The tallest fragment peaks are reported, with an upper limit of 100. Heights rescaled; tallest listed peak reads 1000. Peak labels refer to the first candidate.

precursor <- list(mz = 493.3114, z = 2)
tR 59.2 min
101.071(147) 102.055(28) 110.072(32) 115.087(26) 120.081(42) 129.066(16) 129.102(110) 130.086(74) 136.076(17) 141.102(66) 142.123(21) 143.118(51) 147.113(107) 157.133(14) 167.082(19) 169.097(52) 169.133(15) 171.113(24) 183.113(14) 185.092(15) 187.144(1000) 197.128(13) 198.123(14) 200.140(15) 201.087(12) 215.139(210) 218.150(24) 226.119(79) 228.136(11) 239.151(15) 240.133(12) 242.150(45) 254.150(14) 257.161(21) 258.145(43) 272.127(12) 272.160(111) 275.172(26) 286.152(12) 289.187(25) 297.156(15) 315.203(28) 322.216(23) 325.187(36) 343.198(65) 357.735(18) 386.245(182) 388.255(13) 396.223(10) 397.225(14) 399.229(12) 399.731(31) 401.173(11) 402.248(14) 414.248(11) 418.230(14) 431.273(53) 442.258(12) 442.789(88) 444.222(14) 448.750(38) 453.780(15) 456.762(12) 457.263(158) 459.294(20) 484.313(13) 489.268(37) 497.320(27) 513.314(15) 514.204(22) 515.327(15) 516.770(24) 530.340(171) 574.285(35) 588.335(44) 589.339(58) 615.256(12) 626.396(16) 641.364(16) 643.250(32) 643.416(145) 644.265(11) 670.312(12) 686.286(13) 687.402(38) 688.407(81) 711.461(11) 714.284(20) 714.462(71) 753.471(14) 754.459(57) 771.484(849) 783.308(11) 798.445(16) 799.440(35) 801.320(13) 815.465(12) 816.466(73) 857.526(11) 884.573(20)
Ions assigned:
147.113,y1 +K
275.172,y2 +Q
431.273,y3 +R
530.340,y4 +V
322.216,y5²⁺ +I
714.462,y6 +A
357.735,y6²⁺
771.484,y7 +G
386.245,y7²⁺
884.573,y8 +L
442.789,y8²⁺
215.139,b2 +TL
272.160,b3 +G
343.198,b4 +A
129.102,y1-H2O
130.086,y1-NH3
258.145,y2-NH3
414.248,y3-NH3
513.314,y4-NH3
257.161,y4-NH3²⁺
626.396,y5-NH3
754.459,y7-NH3
197.128,b2-H2O
254.150,b3-H2O
325.187,b4-H2O
187.144,a2
315.203,a4
129.066,internal GA
143.118,internal LG-CO
171.113,internal LG
242.150,internal LGA
497.320,internal IVRQ
101.071,immonium Q
Plausible peptides:
1) TLGAIVRQK, probability 0.99
Modified residues: none; Formula: C43H80N14O12; Calculated mass: 984.6080 Da; Explained intensity: 67%; From protein: Peroxisomal multifunctional enzyme type 2 (HSD17B4, P51659); Taxon: Homo sapiens; Neutral mass: 984.608 Da; Order not fixed by the main ion series: none

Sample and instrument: Source species: Homo sapiens. Recorded for this sample: method: Q Exactive, LC-MS/MS. The protease used was trypsin. The fragmentation method was HCD.